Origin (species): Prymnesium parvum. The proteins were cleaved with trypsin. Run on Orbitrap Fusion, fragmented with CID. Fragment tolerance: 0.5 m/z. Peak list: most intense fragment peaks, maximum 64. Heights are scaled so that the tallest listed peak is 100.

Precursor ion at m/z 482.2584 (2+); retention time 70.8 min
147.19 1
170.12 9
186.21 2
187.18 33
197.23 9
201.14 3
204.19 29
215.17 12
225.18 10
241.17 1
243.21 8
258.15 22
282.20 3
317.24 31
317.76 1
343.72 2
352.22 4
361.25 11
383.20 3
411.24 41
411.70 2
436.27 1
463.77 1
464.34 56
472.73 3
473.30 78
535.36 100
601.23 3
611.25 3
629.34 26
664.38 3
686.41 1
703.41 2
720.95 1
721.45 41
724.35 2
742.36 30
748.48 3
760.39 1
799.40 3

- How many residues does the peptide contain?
  9 residues long.

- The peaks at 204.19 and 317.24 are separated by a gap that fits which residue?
  For a gap of 113.05, the match is leucine or isoleucine (L/I), with residue mass 113.08.

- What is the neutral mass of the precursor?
  (m/z − 1.00728) × 2 = 962.502 Da.

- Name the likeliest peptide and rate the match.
  EIGEAFLGK (99%)

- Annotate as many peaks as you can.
  147.19 -> y1 | 186.21 -> y2-H2O | 187.18 -> y2-NH3 | 204.19 -> y2 | 215.17 -> a2 | 225.18 -> b2-H2O | 243.21 -> b2 | 282.20 -> b3-H2O | 317.24 -> y3 | 352.22 -> y7-H2O²⁺ | 361.25 -> y7²⁺ | 411.24 -> b4-H2O | 464.34 -> y4 | 473.30 -> prec-H2O²⁺ | 535.36 -> y5 | 629.34 -> b6-H2O | 664.38 -> y6 | 703.41 -> y7-H2O | 721.45 -> y7 | 742.36 -> b7-H2O | 760.39 -> b7 | 799.40 -> b8-H2O